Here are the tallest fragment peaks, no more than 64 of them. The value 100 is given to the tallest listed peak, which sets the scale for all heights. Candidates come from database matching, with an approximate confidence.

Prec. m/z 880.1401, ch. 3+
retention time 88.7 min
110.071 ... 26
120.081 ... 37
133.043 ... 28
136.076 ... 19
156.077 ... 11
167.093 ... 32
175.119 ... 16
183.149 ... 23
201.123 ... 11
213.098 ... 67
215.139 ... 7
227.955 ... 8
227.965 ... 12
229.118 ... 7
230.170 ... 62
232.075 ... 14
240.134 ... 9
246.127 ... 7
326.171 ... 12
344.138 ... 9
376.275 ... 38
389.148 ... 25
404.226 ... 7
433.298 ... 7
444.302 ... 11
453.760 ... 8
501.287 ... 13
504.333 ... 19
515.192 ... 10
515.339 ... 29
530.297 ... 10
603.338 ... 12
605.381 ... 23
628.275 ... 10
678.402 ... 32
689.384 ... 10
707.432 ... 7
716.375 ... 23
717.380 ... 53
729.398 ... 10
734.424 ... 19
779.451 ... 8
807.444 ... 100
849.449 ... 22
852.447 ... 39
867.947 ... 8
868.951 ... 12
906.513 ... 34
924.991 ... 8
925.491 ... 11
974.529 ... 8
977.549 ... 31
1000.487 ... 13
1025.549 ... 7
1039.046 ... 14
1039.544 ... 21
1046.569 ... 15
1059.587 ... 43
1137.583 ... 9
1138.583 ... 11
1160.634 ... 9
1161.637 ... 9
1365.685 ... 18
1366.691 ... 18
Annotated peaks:
m/z 376.275: y1 +K(tmt)
m/z 504.333: y2 +Q
m/z 605.381: y3 +T
m/z 734.424: y4 +E
m/z 849.449: y5 +D
m/z 1059.587: y7 +PL
m/z 530.297: y7^2+
m/z 1160.634: y8 +T
m/z 444.302: b2 +(tmt)-TL
m/z 515.339: b3 +A
m/z 678.402: b4 +Y
m/z 807.444: b5 +E
m/z 906.513: b6 +V
m/z 977.549: b7 +A
m/z 1137.583: b8 +C(cam)
m/z 1365.685: b10 +LD
m/z 779.451: a5
m/z 326.171: int(PLD)
m/z 389.148: int(C(cam)LD)
m/z 133.043: C(cam) immonium
m/z 136.076: Y immonium
m/z 230.170: tag ion
m/z 1138.583: b8 M+1
m/z 1161.637: y8 M+1
m/z 1366.691: b10 M+1
Potential peptides:
* (tmt)-TLAYEVAC(cam)LDITPLDETQK(tmt) (near certain, 99%)
Modified residues: a TMT 6/10/11-plex tag on the N-terminus, carbamidomethylation on C8 and a TMT 6/10/11-plex tag on K19
Precursor mass error: +0.3 ppm
Matched intensity: 51%
Cleavages seen: 15 of 18
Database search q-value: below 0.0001
Neutral mass: 2637.398 Da
Residues whose order the peaks leave open: T1-L2, L9-D10, P13-L14

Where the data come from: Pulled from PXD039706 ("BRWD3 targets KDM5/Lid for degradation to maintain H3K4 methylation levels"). Sample source (organism): Drosophila melanogaster. The protease here was trypsin. Instrument = Orbitrap Fusion; fragmentation = HCD.